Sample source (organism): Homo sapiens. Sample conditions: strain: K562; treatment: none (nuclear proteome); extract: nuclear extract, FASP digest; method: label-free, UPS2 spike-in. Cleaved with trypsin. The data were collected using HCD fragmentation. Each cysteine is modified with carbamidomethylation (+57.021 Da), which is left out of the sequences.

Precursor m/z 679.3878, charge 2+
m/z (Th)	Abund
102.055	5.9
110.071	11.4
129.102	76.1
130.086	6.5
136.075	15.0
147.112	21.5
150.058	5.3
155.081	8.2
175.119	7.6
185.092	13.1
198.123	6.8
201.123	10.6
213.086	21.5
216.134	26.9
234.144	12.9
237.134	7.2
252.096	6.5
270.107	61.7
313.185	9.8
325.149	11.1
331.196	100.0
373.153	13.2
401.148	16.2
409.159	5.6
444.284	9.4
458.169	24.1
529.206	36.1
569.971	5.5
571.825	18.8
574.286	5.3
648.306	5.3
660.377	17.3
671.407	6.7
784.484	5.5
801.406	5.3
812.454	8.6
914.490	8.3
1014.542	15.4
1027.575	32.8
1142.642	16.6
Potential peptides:
* SKKDDINLLPSK: 0.99
Molecular formula: C59H104N16O20
Monoisotopic mass: 1356.7613 Da
Error: -0.2 ppm
Share of listed intensity explained: 57%
Backbone bonds with an ion: 9 of 11
Protein match: Targeting protein for Xklp2 (TPX2, Q9ULW0)
Location: 346-357
Protein's organism: Homo sapiens
Order not fixed by the main ion series: S1-K2
Ions assigned:
  129.102 y1-H2O
  130.086 y1-NH3
  147.112 y1
  185.092 PS internal
  198.123 b2-H2O
  216.134 b2
  234.144 y2
  313.185 y3-H2O
  331.196 y3
  444.284 y4
  571.825 y10++
  574.286 b5
  671.407 y6
  784.484 y7
  801.406 b7
  914.490 b8
  1014.542 y9
  1027.575 b9
  1142.642 y10